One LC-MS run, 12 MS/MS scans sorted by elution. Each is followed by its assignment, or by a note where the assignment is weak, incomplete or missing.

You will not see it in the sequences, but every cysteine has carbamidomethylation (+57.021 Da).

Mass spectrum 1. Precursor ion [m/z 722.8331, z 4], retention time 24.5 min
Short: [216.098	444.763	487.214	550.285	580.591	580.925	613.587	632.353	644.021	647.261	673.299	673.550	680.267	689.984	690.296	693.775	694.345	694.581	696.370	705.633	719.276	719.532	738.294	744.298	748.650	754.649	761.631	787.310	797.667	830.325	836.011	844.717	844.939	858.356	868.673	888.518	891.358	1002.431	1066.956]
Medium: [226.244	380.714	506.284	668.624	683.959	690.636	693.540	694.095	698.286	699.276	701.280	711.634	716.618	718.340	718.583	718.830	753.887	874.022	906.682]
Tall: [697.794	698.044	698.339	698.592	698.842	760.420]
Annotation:
| m/z | ion |
|---|---|
| 550.285 | y4 |
| 760.420 | y6 +PI |
| 380.714 | y6^2+ |
| 888.518 | y7 +K |
| 444.763 | y7^2+ |
| 696.370 | y12^2+ |
| 753.887 | y13^2+ +D |
| 487.214 | b4 |
| 844.939 | y15-98^2+ |
| 698.339 | precursor-98^4+ |
| 698.592 | precursor-98^4+ isotope |
| 698.842 | precursor-98^4+ 2nd isotope |
Match: NDKEENKDES[Phospho]LDESSTVKPIHHTR
ID confidence: fairly high

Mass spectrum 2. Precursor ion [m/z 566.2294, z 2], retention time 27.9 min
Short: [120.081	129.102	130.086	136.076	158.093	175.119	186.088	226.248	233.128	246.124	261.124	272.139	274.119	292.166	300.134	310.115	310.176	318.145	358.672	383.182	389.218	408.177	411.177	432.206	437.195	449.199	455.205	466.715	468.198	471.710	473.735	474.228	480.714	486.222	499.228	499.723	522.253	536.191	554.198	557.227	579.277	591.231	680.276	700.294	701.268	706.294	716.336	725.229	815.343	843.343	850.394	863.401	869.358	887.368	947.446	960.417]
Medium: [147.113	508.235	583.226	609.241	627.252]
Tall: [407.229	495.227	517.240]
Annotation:
| m/z | ion |
|---|---|
| 147.113 | y1 +K |
| 310.176 | y2 +Y |
| 407.229 | y3 +P |
| 522.253 | y4 +D |
| 579.277 | y5 +G |
| 716.336 | y6 +H |
| 358.672 | y6^2+ |
| 863.401 | y7 +F |
| 432.206 | y7^2+ |
| 725.229 | b6 |
| 129.102 | y1-18 |
| 130.086 | y1-17 |
| 292.166 | y2-18 |
| 389.218 | y3-18 |
| 466.715 | y8-98^2+ |
| 318.145 | b3-98 |
| 455.205 | b4-98 |
| 627.252 | b6-98 |
| 887.368 | b8-98 |
| 517.240 | precursor-98^2+ |
| 557.227 | precursor-18^2+ |
| 233.128 | PY-28 internal |
| 261.124 | PY internal |
| 310.115 | HGD internal |
| 120.081 | imm. F |
| 136.076 | imm. Y |
Match: TS[Phospho]FHGDPYK
ID confidence: fairly high
Alternatives: T[Phospho]SFHGDPYK, very low
Localization is not certain.

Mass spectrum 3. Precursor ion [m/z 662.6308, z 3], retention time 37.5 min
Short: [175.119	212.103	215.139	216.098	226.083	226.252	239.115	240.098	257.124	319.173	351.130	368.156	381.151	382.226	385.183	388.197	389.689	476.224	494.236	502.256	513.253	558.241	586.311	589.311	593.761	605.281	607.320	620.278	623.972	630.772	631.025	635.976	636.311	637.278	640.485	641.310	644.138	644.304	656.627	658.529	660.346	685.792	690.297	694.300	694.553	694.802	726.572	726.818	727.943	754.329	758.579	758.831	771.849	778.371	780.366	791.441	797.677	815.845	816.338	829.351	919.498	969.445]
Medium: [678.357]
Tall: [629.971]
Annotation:
| m/z | ion |
|---|---|
| 175.119 | y1 +R |
| 388.197 | y6^2+ |
| 502.256 | y8^2+ +VE |
| 771.849 | y12^2+ |
| 829.351 | y13^2+ +D |
| 216.098 | b3 +AGS |
| 780.366 | y13-98^2+ |
| 629.971 | precursor-98^3+ |
| 656.627 | precursor-18^3+ |
Match: AGSIDESRS[Phospho]VESMERPR
ID confidence: low
Alternatives: AGSIDES[Phospho]RSVESMERPR, very low
Localization is not certain.

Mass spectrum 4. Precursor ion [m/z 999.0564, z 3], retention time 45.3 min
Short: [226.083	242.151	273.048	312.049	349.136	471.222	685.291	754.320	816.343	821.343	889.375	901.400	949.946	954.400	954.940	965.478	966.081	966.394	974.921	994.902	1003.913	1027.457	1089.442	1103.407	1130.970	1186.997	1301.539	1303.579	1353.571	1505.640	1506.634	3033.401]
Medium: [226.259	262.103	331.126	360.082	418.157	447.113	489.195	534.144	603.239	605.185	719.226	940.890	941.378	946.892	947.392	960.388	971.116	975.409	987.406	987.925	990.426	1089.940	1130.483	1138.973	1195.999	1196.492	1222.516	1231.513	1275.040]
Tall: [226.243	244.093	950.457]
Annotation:
| m/z | ion |
|---|---|
| 273.048 | y2 +SS[Phospho] |
| 360.082 | y3 +S |
| 447.113 | y4 +S |
| 534.144 | y5 +S |
| 605.185 | y6 +A |
| 719.226 | y7 +N |
| 1103.407 | y12 |
| 242.151 | b3 +GLA |
| 471.222 | b5 +ND |
| 1027.457 | b12 |
| 1303.579 | b14 +FE |
| 1505.640 | b16 +SD |
| 889.375 | b20^2+ |
| 946.892 | b21^2+ +D |
| 975.409 | b22^2+ +G |
| 1003.913 | b23^2+ +G |
| 1089.442 | b25^2+ +GN |
| 1138.973 | b26^2+ +V |
| 1195.999 | b27^2+ +N |
| 1231.513 | b28^2+ +A |
| 1275.040 | b29^2+ +S |
| 262.103 | y3-98 |
| 349.136 | y4-98 |
| 816.343 | b18-18^2+ |
| 994.902 | b23-18^2+ |
| 1186.997 | b27-18^2+ |
| 1222.516 | b28-18^2+ |
| 1353.571 | b31-17^2+ |
| 966.394 | precursor-98^3+ |
| 244.093 | GAD internal |
| 947.392 | b21^2+ isotope |
| 1089.940 | b25^2+ isotope |
| 1196.492 | b27^2+ isotope |
| 1506.634 | b16 isotope |
Match: GLANDGDGGGGRFESDSGGADGGGNVNASSSSS[Phospho]
ID confidence: medium
Alternatives: GLANDGDGGGGRFESDSGGADGGGNVNASSSS[Phospho]S, very low
Localization is not certain.

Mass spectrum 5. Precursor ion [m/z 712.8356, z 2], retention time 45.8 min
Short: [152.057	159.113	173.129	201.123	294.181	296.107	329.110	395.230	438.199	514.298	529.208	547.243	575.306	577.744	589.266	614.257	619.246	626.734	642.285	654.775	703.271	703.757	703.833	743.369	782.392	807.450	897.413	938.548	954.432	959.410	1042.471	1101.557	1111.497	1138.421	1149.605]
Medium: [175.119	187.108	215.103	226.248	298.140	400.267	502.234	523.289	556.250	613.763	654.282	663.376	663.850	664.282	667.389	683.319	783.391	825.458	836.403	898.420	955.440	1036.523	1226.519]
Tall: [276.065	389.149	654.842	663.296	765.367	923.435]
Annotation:
| m/z | ion |
|---|---|
| 175.119 | y1 +R |
| 400.267 | y3 +PK |
| 765.367 | y6 +PST[Phospho] |
| 836.403 | y7 +A |
| 923.435 | y8 +S |
| 1036.523 | y9 +L |
| 1149.605 | y10 +L |
| 575.306 | y10^2+ |
| 276.065 | b2 +DC |
| 389.149 | b3 +L |
| 502.234 | b4 +L |
| 589.266 | b5 +S |
| 667.389 | y6-98 |
| 825.458 | y8-98 |
| 938.548 | y9-98 |
| 663.850 | precursor-98^2+ |
| 703.833 | precursor-18^2+ |
| 173.129 | LS-28 internal |
| 201.123 | LS internal |
Match: DCLLSAPST[Phospho]PKR
ID confidence: medium
Alternatives: DCLLSAPS[Phospho]TPKR, very low
Localization is not certain.

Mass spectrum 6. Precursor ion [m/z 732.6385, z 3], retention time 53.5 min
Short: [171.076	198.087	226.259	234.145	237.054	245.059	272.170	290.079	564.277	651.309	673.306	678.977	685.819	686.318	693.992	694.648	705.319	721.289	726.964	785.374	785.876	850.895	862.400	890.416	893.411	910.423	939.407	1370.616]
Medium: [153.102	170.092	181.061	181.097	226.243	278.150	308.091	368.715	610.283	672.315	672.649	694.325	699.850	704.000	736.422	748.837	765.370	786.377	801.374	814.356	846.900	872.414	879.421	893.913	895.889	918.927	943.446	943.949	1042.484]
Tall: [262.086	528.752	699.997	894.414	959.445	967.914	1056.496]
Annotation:
| m/z | ion |
|---|---|
| 272.170 | y2 +PR |
| 736.422 | y6 |
| 368.715 | y6^2+ |
| 705.319 | y12^2+ |
| 748.837 | y13^2+ +S |
| 814.356 | y14^2+ +M |
| 895.889 | y15^2+ +Y |
| 939.407 | y16^2+ +S |
| 967.914 | y17^2+ +G |
| 262.086 | b2 +NM[Oxidation] |
| 699.850 | y13-98^2+ |
| 765.370 | y14-98^2+ |
| 846.900 | y15-98^2+ |
| 890.416 | y16-98^2+ |
| 918.927 | y17-98^2+ |
| 198.087 | b2-64 |
| 245.059 | b2-17 |
| 726.964 | precursor-17^3+ |
Match: NM[Oxidation]GSYMSSSQGFS[Phospho]PPRNPR
ID confidence: medium
Alternatives: NM[Oxidation]GSYMSS[Phospho]SQGFSPPRNPR, very low; NM[Oxidation]GSYMSSS[Phospho]QGFSPPRNPR, very low
Localization is not certain.

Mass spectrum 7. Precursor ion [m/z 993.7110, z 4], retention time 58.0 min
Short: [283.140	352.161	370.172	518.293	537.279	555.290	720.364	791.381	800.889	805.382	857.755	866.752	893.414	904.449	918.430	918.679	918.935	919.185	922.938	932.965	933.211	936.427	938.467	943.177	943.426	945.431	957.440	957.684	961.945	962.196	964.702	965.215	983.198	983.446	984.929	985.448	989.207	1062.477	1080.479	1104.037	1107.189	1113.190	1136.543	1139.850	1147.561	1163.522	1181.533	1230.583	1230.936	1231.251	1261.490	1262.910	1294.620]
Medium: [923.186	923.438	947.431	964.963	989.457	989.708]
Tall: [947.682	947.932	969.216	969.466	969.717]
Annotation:
| m/z | ion |
|---|---|
| 518.293 | y4 |
| 720.364 | y6 +SD |
| 1080.479 | y10 |
| 1181.533 | y11 +T |
| 1294.620 | y12 +L |
| 1139.850 | y31^3+ |
| 1262.910 | y35^3+ |
| 947.431 | y35^4+ |
| 555.290 | b6 |
| 893.414 | b25^3+ |
| 352.161 | y6-17^2+ |
| 1062.477 | y10-18 |
| 1163.522 | y11-18 |
| 791.381 | y15-18^2+ |
| 537.279 | b6-18 |
| 969.216 | precursor-98^4+ |
| 989.207 | precursor-18^4+ |
| 989.457 | precursor-17^4+ |
| 947.682 | y35^4+ isotope |
| 947.932 | y35^4+ 2nd isotope |
| 969.466 | precursor-98^4+ isotope |
| 969.717 | precursor-98^4+ 2nd isotope |
| 989.708 | precursor-17^4+ isotope |
Match: GKPGQSPGPVSEENQKDDEILS[Phospho]PAHLTGESSSDKENK
ID confidence: very low
Alternatives: GKPGQS[Phospho]PGPVSEENQKDDEILSPAHLTGESSSDKENK, very low; GKPGQSPGPVS[Phospho]EENQKDDEILSPAHLTGESSSDKENK, very low
Localization is not certain.

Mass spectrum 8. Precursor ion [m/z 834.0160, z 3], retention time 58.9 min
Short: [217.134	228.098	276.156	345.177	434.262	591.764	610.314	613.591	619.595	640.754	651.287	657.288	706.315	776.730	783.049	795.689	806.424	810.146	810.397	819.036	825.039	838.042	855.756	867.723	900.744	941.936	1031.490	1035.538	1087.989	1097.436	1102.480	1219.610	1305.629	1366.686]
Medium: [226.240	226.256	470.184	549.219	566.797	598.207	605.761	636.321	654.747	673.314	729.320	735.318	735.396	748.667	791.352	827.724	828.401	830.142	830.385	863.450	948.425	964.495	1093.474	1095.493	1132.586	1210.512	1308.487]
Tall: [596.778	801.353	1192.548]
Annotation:
| m/z | ion |
|---|---|
| 276.156 | y2 +EK |
| 948.425 | y9 |
| 1095.493 | y10 +F |
| 1192.548 | y11 +P |
| 596.778 | y11^2+ |
| 1305.629 | y12 +L |
| 941.936 | y17^2+ |
| 1087.989 | y19^2+ +YE |
| 598.207 | b10^2+ |
| 1308.487 | b11 +L |
| 654.747 | b11^2+ |
| 228.098 | b3-98 |
| 1097.436 | b10-98 |
| 549.219 | b10-98^2+ |
| 1210.512 | b11-98 |
| 605.761 | b11-98^2+ |
| 801.353 | precursor-98^3+ |
Match: S[Phospho]ASYEHTSHDLPFDSENAGVEK
ID confidence: medium
Alternatives: SAS[Phospho]YEHTSHDLPFDSENAGVEK, very low
Localization is not certain.

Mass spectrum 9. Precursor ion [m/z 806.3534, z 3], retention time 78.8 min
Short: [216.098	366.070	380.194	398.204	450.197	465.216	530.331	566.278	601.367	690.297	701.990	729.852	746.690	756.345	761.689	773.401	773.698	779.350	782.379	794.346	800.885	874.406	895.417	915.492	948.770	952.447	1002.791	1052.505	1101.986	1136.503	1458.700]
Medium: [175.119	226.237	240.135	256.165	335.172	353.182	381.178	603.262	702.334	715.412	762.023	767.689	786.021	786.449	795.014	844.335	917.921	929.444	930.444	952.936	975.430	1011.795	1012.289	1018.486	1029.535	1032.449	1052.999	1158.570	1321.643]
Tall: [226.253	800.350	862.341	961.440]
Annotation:
| m/z | ion |
|---|---|
| 175.119 | y1 +R |
| 530.331 | y4 +EII |
| 601.367 | y5 +A |
| 715.412 | y6 +N |
| 786.449 | y7 +A |
| 915.492 | y8 +E |
| 1029.535 | y9 +N |
| 1158.570 | y10 +E |
| 1321.643 | y11 +Y |
| 1458.700 | y12 +H |
| 729.852 | y12^2+ |
| 800.885 | y14^2+ +AA |
| 874.406 | y15^2+ +M[Oxidation] |
| 917.921 | y16^2+ +S |
| 961.440 | y17^2+ +S |
| 216.098 | b2 +QS |
| 929.444 | y17-64^2+ |
| 952.936 | y17-17^2+ |
| 1052.505 | y19-98^2+ |
| 366.070 | b3-17 |
| 398.204 | b4-98 |
| 773.698 | precursor-98^3+ |
| 800.350 | precursor-18^3+ |
| 1052.999 | y19-98^2+ isotope |
Match: QSS[Phospho]ISSM[Oxidation]AAHYENEANAEIIR
ID confidence: fairly high
Alternatives: QS[Phospho]SISSM[Oxidation]AAHYENEANAEIIR, very low
Localization is not certain.

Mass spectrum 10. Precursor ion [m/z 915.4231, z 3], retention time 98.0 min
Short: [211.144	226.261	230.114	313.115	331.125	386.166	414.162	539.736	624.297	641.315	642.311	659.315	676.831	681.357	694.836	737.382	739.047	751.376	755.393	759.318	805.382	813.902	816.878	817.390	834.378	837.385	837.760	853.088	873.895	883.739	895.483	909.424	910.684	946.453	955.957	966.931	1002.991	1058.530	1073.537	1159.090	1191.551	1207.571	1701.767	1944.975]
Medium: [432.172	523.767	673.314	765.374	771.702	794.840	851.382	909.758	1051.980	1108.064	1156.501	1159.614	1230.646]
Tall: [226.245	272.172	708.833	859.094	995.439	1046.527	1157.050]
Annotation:
| m/z | ion |
|---|---|
| 272.172 | y2 +PR |
| 1156.501 | y10 |
| 816.878 | y14^2+ |
| 873.895 | y15^2+ +N |
| 966.931 | y17^2+ +GE |
| 995.439 | y18^2+ +G |
| 1051.980 | y19^2+ +L |
| 1157.050 | y21^2+ +PL |
| 1207.571 | y22^2+ +T |
| 805.382 | y22^3+ |
| 331.125 | b3 +DSQ |
| 432.172 | b4 +T |
| 642.311 | b6 +PL |
| 755.393 | b7 +L |
| 1058.530 | y10-98 |
| 946.453 | y18-98^2+ |
| 1002.991 | y19-98^2+ |
| 1108.064 | y21-98^2+ |
| 313.115 | b3-18 |
| 414.162 | b4-18 |
| 624.297 | b6-18 |
| 737.382 | b7-18 |
| 909.424 | precursor-18^3+ |
| 211.144 | PL internal |
| 230.114 | QT internal |
| 909.758 | precursor-18^3+ isotope |
Match: DSQTPLLGGENPELHPSDFTGVT[Phospho]PR
ID confidence: low
Alternatives: DSQTPLLGGENPELHPSDFT[Phospho]GVTPR, very low; DSQTPLLGGENPELHPS[Phospho]DFTGVTPR, very low
Localization is not certain.

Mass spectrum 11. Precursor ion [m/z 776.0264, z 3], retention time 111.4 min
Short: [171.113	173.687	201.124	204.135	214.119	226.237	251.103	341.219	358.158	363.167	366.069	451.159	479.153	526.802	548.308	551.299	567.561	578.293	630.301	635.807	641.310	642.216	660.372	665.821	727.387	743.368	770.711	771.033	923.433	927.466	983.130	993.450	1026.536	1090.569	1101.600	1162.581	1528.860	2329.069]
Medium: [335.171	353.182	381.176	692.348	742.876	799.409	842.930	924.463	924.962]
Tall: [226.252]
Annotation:
| m/z | ion |
|---|---|
| 204.135 | y2 +GK |
| 548.308 | y6 |
| 799.409 | y8 +NH |
| 927.466 | y9 +Q |
| 1026.536 | y10 +V |
| 578.293 | y11^2+ +E |
| 635.807 | y12^2+ +D |
| 692.348 | y13^2+ +L |
| 742.876 | y14^2+ +T |
| 842.930 | y16^2+ +SL |
| 924.463 | y17^2+ +Y |
| 366.069 | b3 +[Gln->pyro-Glu]-QS[Phospho]S |
| 479.153 | b4 +L |
| 642.216 | b5 +Y |
| 381.176 | b4-98 |
| 451.159 | a4 |
| 743.368 | precursor-98^3+ |
| 171.113 | LG internal |
| 201.124 | SL internal |
| 251.103 | YS internal |
| 924.962 | y17^2+ isotope |
Match: [Gln->pyro-Glu]-QS[Phospho]SLYSLTLDEVQNHLGSSGK
ID confidence: medium
Alternatives: [Gln->pyro-Glu]-QSS[Phospho]LYSLTLDEVQNHLGSSGK, very low
Localization is not certain.

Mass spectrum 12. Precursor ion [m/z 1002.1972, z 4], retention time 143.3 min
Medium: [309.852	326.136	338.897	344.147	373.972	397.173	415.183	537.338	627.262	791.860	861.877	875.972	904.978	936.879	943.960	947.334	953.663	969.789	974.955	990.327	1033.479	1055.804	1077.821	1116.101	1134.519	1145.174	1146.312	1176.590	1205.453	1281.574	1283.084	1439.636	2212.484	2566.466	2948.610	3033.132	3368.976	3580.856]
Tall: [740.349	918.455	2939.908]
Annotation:
| m/z | ion |
|---|---|
| 918.455 | y9 |
| 1033.479 | y10 +D |
| 1281.574 | y12 +M[Oxidation]T |
| 1439.636 | y14 +SA |
| 1283.084 | y25^2+ |
| 344.147 | b3 +[Acetyl]-AET |
| 415.183 | b4 +A |
| 326.136 | b3-18 |
| 397.173 | b4-18 |
| 627.262 | b6-18 |
| 740.349 | b7-18 |
Match: [Acetyl]-AETAETINTTISS[Phospho]PPPESESSTTISAM[Oxidation]TDPTSQEAASK
ID confidence: very low
Alternatives: [Acetyl]-AETAET[Phospho]INTTISSPPPESESSTTISAM[Oxidation]TDPTSQEAASK, very low; [Acetyl]-AETAETINTTIS[Phospho]SPPPESESSTTISAM[Oxidation]TDPTSQEAASK, very low; [Acetyl]-AETAETINTT[Phospho]ISSPPPESESSTTISAM[Oxidation]TDPTSQEAASK, very low
Localization is not certain.

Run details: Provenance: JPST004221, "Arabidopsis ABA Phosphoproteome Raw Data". The sample was obtained from Arabidopsis thaliana. Sample details: strain: Col-0; genotype: wild type; material: shoot; treatment: abscisic acid (ABA); dose: 50 µM; time: 90 min; extract: phosphopeptide enrichment (HAMMOC). Protease used: trypsin. Spectra from Q Exactive, fragmentation method HCD.